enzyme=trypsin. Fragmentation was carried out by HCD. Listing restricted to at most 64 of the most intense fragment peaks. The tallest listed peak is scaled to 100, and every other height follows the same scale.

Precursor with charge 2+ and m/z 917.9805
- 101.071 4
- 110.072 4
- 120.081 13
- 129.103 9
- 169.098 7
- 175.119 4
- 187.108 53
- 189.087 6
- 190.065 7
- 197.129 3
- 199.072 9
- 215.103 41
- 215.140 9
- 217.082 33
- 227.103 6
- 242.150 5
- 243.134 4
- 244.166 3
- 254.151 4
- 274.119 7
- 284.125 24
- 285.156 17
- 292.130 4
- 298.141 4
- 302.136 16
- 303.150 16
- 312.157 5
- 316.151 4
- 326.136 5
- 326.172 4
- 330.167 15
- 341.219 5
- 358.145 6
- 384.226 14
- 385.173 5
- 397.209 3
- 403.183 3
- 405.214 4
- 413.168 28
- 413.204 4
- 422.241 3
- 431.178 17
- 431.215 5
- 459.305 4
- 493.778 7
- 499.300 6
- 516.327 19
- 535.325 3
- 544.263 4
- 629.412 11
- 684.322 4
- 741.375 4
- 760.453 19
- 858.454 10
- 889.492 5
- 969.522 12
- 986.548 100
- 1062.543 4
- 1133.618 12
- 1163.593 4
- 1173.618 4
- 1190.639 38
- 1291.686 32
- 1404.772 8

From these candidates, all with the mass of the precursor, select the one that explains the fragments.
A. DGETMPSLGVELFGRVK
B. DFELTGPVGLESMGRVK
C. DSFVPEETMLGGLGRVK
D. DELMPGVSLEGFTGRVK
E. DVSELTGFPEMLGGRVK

DVSELTGFPEMLGGRVK, option E. Matched b and y fragment ions: 1 for A, 1 for B, 2 for C, 1 for D and 15 for E.

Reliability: 0.99
Fragment assignments: Imm-F at 120.081, y1-H2O at 129.103, a2 at 187.108, internal-SE-CO at 189.087, internal-LT-H2O at 197.129, internal-SE-H2O at 199.072, b2 at 215.103, internal-LT at 215.140, internal-SE at 217.082, internal-PE at 227.103, internal-EL at 243.134, b3-H2O at 284.125, internal-VSE-H2O at 298.141, b3 at 302.136, internal-SEL-H2O at 312.157, internal-VSE at 316.151, internal-SEL at 330.167, internal-PEM at 358.145, a4 at 403.183, b4-H2O at 413.168, b4 at 431.178, internal-SELT at 431.215, y4 at 459.305, y9²⁺ at 493.778, y5-NH3 at 499.300, y5 at 516.327, b5 at 544.263, y6 at 629.412, b7-H2O at 684.322, y7 at 760.453, y8 at 889.492, y9-NH3 at 969.522, y9 at 986.548, y10 at 1133.618, y11-NH3 at 1173.618, y11 at 1190.639, y12 at 1291.686, y13 at 1404.772